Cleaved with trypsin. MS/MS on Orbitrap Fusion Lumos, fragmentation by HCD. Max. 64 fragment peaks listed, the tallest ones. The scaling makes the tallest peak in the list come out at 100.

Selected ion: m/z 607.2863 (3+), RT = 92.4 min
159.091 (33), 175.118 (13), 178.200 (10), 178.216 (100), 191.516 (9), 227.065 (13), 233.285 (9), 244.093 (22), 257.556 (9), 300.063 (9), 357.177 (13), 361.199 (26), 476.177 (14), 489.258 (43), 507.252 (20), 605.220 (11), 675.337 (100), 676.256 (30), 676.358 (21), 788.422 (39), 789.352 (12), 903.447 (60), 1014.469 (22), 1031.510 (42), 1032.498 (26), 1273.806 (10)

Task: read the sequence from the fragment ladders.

The precursor sits at m/z 607.2863 with charge 3+, so the neutral mass is 1818.837 Da.

y ions, from the C-terminus, starting at water plus a proton (19.018):
y1 175.118: +156.100 = R
y2 361.199: +186.081 = W
y3 489.258: +128.059 = Q
y4 675.337: +186.079 = W
y5 788.422: +113.085 = L/I
y6 903.447: +115.025 = D
y7 1031.510: +128.063 = Q
Step from the final y ion to the whole peptide (MH+): 788.33 = a gap (residues unknown)

From a start of one proton (1.007), the b ions read from the N-terminal end:
b(n) 476.177: +475.170 = a gap (residues unknown)
b(n) 605.220: +129.043 = E
b(n) 676.256: +71.036 = A
b(n) 789.352: +113.096 = L/I

Result: [475.170 Da]EALQDLWQWR, incomplete where a mass is shown. L stands for leucine or isoleucine, which have the same mass.

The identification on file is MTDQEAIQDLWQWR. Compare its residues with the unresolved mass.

- MTDQ: calculated 475.174, observed 475.170
Calculated mass 1818.836 Da; observed 1818.837 Da.

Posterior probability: 99%
Identified fragments: imm(W) (159.091); y1+ (175.118); internal DQ (244.093); internal IQD (357.177); y2+ (361.199); b4+ (476.177); y3+ (489.258); y7-H2O++ (507.252); b5+ (605.220); y4+ (675.337); b6+ (676.256); y5+ (788.422); b7+ (789.352); y6+ (903.447); y7-NH3+ (1014.469); y7+ (1031.510)